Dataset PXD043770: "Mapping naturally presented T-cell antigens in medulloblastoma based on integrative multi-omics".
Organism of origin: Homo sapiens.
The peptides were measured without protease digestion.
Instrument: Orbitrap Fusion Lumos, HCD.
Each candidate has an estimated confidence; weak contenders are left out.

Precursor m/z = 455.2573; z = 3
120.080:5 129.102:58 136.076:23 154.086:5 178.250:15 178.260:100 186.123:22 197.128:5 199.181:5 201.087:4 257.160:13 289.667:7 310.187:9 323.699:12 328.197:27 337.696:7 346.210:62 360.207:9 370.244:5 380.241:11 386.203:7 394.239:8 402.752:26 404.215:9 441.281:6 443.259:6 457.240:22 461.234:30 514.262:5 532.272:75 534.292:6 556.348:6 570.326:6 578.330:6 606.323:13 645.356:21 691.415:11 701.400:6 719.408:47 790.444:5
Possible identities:
* GKKEYLIAGKAEG (confidence 0.99)
Modified residues: none
Calculated mass: 1362.7507 Da
Precursor error: -0.5 ppm
Intensity explained: 47%
Cleavages seen: 7 of 12
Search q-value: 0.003
Protein match: Metalloproteinase inhibitor 2 (TIMP2, P16035)
Organism: Homo sapiens
Precursor neutral mass: 1362.750 Da
Order not shown by the fragments: G1-K2, K3-E4, K10-G13
Interpreted peaks:
y4+: 404.215
y5+: 461.234
y6+: 532.272
y7+: 645.356
b2+: 186.123
b4+: 443.259
b5+: 606.323
b6+: 719.408
b6++: 360.207
y4-H2O+: 386.203
y6-H2O+: 514.262
b6-H2O+: 701.400
a5+: 578.330
a6+: 691.415
internal-AGK: 257.160
internal-AGKA: 328.197
internal-IAGK: 370.244
internal-KEYL: 534.292
imm. Y: 136.076